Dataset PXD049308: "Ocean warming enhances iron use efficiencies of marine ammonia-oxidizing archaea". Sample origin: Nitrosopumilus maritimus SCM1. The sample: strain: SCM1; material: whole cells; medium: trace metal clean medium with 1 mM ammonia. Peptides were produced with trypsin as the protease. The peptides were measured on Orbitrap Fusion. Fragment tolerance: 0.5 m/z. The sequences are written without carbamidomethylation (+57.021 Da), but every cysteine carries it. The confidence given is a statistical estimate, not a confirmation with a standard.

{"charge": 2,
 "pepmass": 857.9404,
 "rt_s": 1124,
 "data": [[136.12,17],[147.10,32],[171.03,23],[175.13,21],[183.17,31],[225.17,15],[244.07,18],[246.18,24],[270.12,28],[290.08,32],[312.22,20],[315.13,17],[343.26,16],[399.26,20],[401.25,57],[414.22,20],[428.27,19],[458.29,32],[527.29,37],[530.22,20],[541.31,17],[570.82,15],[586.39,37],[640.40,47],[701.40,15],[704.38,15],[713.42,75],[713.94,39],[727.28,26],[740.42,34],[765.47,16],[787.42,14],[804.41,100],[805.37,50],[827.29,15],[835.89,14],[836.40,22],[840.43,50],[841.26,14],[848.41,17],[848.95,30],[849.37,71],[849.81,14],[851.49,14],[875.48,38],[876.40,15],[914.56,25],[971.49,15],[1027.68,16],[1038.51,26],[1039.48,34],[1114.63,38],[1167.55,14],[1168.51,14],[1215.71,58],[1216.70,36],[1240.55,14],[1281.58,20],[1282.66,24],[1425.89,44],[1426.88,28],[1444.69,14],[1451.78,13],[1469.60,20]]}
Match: ECPITSINVDKPDVK
How sure: very strong, 99%
Precursor error: +3.2 ppm | Matched intensity: 36% | Cleavages seen: 10 of 14 | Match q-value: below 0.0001 | Source protein: Guanylate cyclase domain-containing protein (Nmar_1062, A9A4I0) | Species: Nitrosopumilus maritimus | Precursor neutral mass: 1713.866 Da
Fragment annotation:
- y1+, 147.10
- y2+, 246.18
- b2+, 290.08
- y3-H2O+, 343.26
- y4+, 458.29
- y5+, 586.39
- y6+, 701.40
- y13-H2O++, 704.38
- y13++, 713.42
- precursor-H2O++, 849.37
- y8+, 914.56
- y9+, 1027.68
- y10+, 1114.63
- y11+, 1215.71
- y11+ isotope, 1216.70
- b11-NH3+, 1240.55
- y13+, 1425.89
- y13+ isotope, 1426.88
- b13-H2O+, 1451.78
- b13+, 1469.60